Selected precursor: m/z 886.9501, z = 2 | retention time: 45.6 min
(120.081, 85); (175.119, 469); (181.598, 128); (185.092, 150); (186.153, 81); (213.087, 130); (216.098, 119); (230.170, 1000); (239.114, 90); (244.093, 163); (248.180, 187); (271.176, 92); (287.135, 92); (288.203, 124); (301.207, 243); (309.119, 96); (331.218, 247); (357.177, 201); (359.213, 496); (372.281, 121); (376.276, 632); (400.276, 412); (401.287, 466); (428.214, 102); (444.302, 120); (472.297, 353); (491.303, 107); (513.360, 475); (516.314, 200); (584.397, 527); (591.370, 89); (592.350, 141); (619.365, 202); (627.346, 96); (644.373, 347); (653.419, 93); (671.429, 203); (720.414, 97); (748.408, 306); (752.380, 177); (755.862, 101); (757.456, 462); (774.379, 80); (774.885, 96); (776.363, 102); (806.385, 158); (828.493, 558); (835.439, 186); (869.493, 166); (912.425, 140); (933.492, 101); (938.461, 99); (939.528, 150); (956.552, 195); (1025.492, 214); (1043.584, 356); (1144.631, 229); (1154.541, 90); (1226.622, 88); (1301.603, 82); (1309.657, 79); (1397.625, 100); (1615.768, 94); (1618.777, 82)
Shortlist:
1) [TMT6plex]-ELFESWC[Carbamidomethyl]TDK[TMT6plex] | 99%
Chemical formula: C74[13C]8H123N15[15N]2O24S
Theoretical neutral mass: 1771.8857 Da
Bonds covered: 9 of 9
Taxon: Rattus norvegicus
Neutral mass: 1771.886 Da
Order not shown by the fragments: none
Interpreted peaks: 120.081 imm. F, 230.170 cleaved tag, 331.218 a1, 359.213 b1, 376.276 y1, 444.302 a2, 472.297 b2, 491.303 y2, 591.370 a3, 592.350 y3, 619.365 b3, 720.414 a4, 748.408 b4, 752.380 y4, 835.439 b5, 938.461 y5, 1025.492 y6, 1154.541 y7, 1301.603 y8, 1397.625 b9

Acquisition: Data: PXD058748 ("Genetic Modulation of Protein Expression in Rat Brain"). Source species: Rattus norvegicus. Conditions of this sample: material: whole brain. The protease used was trypsin. Setup: Orbitrap Fusion, HCD.